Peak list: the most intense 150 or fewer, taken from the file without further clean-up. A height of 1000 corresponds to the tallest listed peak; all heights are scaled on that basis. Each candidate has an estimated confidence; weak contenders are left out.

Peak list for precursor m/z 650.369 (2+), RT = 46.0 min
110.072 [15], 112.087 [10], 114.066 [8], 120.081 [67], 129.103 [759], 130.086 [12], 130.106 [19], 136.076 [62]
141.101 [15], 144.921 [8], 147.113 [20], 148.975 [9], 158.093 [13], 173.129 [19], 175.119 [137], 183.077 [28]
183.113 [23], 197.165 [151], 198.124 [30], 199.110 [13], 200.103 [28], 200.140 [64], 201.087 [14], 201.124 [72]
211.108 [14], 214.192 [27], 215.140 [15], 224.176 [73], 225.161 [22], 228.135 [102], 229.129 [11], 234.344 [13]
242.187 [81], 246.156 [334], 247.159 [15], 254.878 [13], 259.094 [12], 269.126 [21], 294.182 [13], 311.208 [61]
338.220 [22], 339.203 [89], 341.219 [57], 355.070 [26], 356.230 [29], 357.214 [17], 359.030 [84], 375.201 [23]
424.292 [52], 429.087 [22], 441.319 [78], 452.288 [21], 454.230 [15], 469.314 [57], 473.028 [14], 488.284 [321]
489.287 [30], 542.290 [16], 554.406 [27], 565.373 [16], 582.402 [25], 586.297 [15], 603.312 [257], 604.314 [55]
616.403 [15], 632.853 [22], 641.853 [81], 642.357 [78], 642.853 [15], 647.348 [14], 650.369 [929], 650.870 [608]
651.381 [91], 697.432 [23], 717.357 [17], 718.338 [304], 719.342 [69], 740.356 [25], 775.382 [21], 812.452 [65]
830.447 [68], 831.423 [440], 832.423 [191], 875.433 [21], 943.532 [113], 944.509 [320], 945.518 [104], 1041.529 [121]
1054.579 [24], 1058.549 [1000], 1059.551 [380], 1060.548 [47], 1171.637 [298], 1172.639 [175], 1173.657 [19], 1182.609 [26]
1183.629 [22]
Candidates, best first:
1. KINLLN[Deamidated]DLEAR (confidence 99%)
PTMs: deamidation on N6
Matched intensity: 77%
Bonds covered: 10 of 10
Protein's organism: Homo sapiens
Assignments: 112.087 (R-NH3 immonium), 158.093 (y1-NH3), 175.119 (y1), 183.077 (EA-H2O internal), 200.140 (IN-CO internal), 201.087 (EA internal), 214.192 (a2), 224.176 (b2-H2O), 225.161 (b2-NH3), 228.135 (IN internal), 229.129 (y2-NH3), 242.187 (b2), 246.156 (y2), 247.159 (y2 isotope), 338.220 (b3-H2O), 339.203 (b3-NH3), 341.219 (INL internal), 356.230 (b3), 375.201 (y3), 441.319 (a4), 452.288 (b4-NH3), 469.314 (b4), 488.284 (y4), 489.287 (y4 isotope), 554.406 (a5), 565.373 (b5-NH3), 582.402 (b5), 603.312 (y5), 604.314 (y5 isotope), 641.853 (p-NH3²⁺), 642.357 (p-NH3²⁺ isotope), 650.369 (p²⁺), 650.870 (p²⁺ isotope), 697.432 (b6), 718.338 (y6), 719.342 (y6 isotope), 812.452 (b7), 831.423 (y7), 832.423 (y7 isotope), 944.509 (y8), 945.518 (y8 isotope), 1041.529 (y9-NH3), 1054.579 (b9), 1058.549 (y9), 1059.551 (y9 isotope), 1060.548 (y9 2nd isotope), 1171.637 (y10), 1172.639 (y10 isotope)

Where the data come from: Species of origin: Homo sapiens. The digest was prepared with trypsin. Fragmentation = HCD.